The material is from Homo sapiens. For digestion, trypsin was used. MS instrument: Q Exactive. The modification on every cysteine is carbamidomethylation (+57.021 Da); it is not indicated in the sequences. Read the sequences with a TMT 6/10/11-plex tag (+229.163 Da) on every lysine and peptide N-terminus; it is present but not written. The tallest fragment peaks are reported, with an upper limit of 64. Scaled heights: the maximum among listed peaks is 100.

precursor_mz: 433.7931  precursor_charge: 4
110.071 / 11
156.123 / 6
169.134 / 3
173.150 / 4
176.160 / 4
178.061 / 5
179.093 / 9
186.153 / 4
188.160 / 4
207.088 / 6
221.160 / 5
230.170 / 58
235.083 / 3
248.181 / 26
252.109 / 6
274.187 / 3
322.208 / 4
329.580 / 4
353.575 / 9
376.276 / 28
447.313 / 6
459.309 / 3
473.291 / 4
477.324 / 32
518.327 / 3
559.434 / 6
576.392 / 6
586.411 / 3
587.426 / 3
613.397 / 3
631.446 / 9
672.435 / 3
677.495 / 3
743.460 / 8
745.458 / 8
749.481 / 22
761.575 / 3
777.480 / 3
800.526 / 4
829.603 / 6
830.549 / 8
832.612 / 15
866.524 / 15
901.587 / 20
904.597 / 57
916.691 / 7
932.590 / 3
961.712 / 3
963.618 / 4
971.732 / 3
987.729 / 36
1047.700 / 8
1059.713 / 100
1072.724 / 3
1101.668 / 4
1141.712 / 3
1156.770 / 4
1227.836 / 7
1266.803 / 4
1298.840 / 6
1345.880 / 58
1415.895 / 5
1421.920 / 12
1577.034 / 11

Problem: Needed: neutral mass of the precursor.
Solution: 1731.143 Da, found by subtracting 1.00728 from the m/z and multiplying the difference by 4.

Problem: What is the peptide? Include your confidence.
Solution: KKDPVTK
Est. probability: 98%
Other candidates: none

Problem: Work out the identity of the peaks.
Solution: 1059.713 is b3, 230.170 is intact tag, 477.324 is y2, 376.276 is y1, 916.691 is a2, 559.434 is a1, 576.392 is y3, 1156.770 is b4, 459.309 is y2-H2O, 587.426 is b1

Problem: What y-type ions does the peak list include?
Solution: y1, y2 and y3.